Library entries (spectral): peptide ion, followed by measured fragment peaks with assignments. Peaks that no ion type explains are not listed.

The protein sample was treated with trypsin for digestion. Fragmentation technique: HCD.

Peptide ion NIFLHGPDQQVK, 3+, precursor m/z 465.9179
101.071 7 Q immonium
110.072 67 H immonium
120.081 56 F immonium
129.103 58 y1-H2O
130.087 28 y1-NH3
147.113 57 y1
195.088 16 int HG
200.140 100 a2
213.087 2 int PD
223.156 15 int LH-CO
228.134 7 b2
233.165 15 int IF-CO
246.182 12 y2
251.151 47 int LH
261.159 5 int IF
270.109 5 int GPD
308.172 3 int LHG
357.212 8 y3-NH3
398.219 15 int FLH
407.168 9 int HGPD
454.733 44 y8^2
469.203 6 int PDQQ
484.287 5 y4-H2O
485.273 13 y4-NH3
502.300 10 y4
511.275 7 y9^2
584.807 6 y10^2
617.323 6 y5
714.380 22 y6
754.372 3 y7-NH3
771.400 57 y7
908.463 13 y8
Estimated confidence: confident, 99%

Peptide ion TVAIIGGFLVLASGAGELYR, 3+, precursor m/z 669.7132
120.081 78 F immonium
136.075 14 Y immonium
157.134 15 int AI-CO
158.092 7 y1-NH3
173.128 100 a2
175.119 49 y1
183.113 12 b2-H2O
185.128 15 int AI
185.165 15 int LV-CO
198.087 7 int ASG-H2O
201.123 67 b2
213.160 11 int LV
216.098 33 int ASG
228.134 11 int IGG
233.165 10 int FL-CO
261.159 7 int FL
262.119 8 int GGF
272.160 53 b3
338.182 9 y2
357.250 12 a4
375.203 19 int IGGF
385.243 20 b4
451.265 16 y3
580.308 7 y4
637.330 39 y5
708.366 20 y6
741.427 12 b8-H2O
759.439 14 b8
765.388 59 y7
852.419 75 y8
854.507 7 b9-H2O
872.528 12 b9
905.449 7 y9-H2O
923.456 63 y9
1018.533 8 y10-H2O
1036.540 42 y10
1135.609 12 y11
Estimated confidence: confident, 99%

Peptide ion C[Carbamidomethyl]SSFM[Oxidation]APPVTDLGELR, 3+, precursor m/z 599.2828
120.081 36 F immonium
133.043 8 a1
141.102 4 int AP-CO
158.093 10 y1-NH3
159.077 7 int GE-CO
169.098 6 int AP
169.134 37 int PV-CO
173.129 4 int VT-CO
175.119 40 y1
183.113 10 int VT-H2O
187.072 9 int GE
197.129 15 int PV
201.124 29 int VT
215.139 10 int EL-CO
217.082 13 int TD
219.080 7 int M[Oxidation]A
229.119 10 int DL
235.108 4 int SF
243.134 7 int EL
248.070 9 b2
271.176 11 y2-NH3
288.203 60 y2
294.182 14 y5^2
295.111 6 int FM[Oxidation]
300.155 11 int LGE
317.092 15 b3-H2O
335.102 7 b3
366.147 7 int FM[Oxidation]A
395.229 9 int PPVT
464.161 12 b4-H2O
474.267 64 y4
482.172 19 b4
500.276 6 y9^2
510.255 20 int PPVTD
548.804 38 y10^2
587.352 100 y5
611.195 7 b5-H2O
629.203 17 b5
636.246 21 b6-CH4SO
672.248 9 a6
682.234 8 b6-H2O
700.243 53 b6
702.378 38 y6
797.297 9 b7
803.426 99 y7
902.493 31 y8
981.536 10 y9-H2O
982.535 10 y9-H2O M+1
999.548 97 y9
1096.603 14 y10
Estimated confidence: confident, 99%